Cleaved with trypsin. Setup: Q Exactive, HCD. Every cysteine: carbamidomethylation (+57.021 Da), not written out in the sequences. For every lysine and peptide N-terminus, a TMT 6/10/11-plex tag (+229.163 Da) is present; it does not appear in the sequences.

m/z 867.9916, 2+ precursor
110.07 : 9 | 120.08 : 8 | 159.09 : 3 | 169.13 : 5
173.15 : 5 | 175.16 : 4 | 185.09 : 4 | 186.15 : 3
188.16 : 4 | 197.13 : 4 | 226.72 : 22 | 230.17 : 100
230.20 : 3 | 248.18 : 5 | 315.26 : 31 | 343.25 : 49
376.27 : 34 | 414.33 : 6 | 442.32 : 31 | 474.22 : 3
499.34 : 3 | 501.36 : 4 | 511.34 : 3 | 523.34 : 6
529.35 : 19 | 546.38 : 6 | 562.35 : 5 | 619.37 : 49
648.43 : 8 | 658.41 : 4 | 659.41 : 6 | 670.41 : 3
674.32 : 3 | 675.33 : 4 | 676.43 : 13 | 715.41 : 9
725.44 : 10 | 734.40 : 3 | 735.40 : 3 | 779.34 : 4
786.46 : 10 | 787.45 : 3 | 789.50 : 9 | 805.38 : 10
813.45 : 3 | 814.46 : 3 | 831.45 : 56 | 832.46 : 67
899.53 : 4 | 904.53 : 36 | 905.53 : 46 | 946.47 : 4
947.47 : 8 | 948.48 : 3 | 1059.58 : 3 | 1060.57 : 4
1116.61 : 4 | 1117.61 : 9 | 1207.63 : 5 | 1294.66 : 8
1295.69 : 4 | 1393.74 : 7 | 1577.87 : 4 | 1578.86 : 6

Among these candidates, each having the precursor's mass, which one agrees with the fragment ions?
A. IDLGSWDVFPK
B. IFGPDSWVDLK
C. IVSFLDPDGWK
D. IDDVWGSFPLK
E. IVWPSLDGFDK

Best fit: C
Matches among the b and y ions: 3 for A, 2 for B, 12 for C, 2 for D and 4 for E.

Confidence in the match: firm
Peak assignments: tag ion at 230.17, y5+ at 831.45, y3+ at 619.37, b1+ at 343.25, b6+ at 904.53, y1+ at 376.27, a1+ at 315.26, b2+ at 442.32, b3+ at 529.35, b5+ at 789.50, immonium F at 120.08, a2+ at 414.33, y2+ at 562.35, b4-H2O+ at 658.41, a3+ at 501.36, y6+ at 946.47, b8+ at 1116.61, immonium W at 159.09, y5-H2O+ 13C at 814.46, b3-H2O+ at 511.34, y5-H2O+ at 813.45, y4+ at 734.40